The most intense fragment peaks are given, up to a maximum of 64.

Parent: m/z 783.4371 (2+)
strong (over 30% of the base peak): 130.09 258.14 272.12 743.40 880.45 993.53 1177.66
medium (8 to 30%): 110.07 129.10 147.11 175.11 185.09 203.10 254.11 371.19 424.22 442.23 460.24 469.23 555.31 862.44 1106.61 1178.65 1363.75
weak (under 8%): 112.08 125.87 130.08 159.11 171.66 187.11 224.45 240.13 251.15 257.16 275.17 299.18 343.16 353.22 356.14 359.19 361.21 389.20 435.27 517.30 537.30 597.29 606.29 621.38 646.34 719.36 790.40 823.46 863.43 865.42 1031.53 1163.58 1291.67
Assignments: 110.07: Imm-H, 129.10: y1-H2O, 130.09: y1-NH3, 147.11: y1, 159.11: internal SV-CO, 175.11: a2, 185.09: b2-H2O, 187.11: internal SV, 203.10: b2, 251.15: internal IH, 257.16: y2-H2O, 258.14: y2-NH3, 272.12: b3-H2O, 275.17: y2, 356.14: internal PEE, 359.19: internal TSVA, 371.19: b4-H2O, 389.20: b4, 435.27: internal AIIH, 442.23: b5-H2O, 460.24: b5, 469.23: internal PEEL, 517.30: y4, 555.31: b6-H2O, 597.29: internal PEELQ, 646.34: y5, 743.40: y6, 823.46: b8, 862.44: y7-H2O, 863.43: y7-NH3, 880.45: y7, 993.53: y8, 1031.53: b10-H2O, 1106.61: y9, 1177.66: y10, 1291.67: b12, 1363.75: y12
Candidate sequences:
1. TTSVAIIHPEELQK	high
PTMs: none
Elemental formula: C69H116N18O23
Calculated mass: 1564.8461 Da
Matched intensity: 83%
Protein match: N-acetyltransferase domain-containing protein (SMACR_01258, A0A8S8ZUM6)
Protein positions: 304-317
Precursor neutral mass: 1564.860 Da

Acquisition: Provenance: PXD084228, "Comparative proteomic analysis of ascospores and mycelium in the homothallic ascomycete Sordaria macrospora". Origin (species): Sordaria macrospora. Sample conditions: genotype: wild type; medium: SWG medium. Digestion protease: trypsin. Instrument used: Q Exactive HF. Fragmentation used: HCD.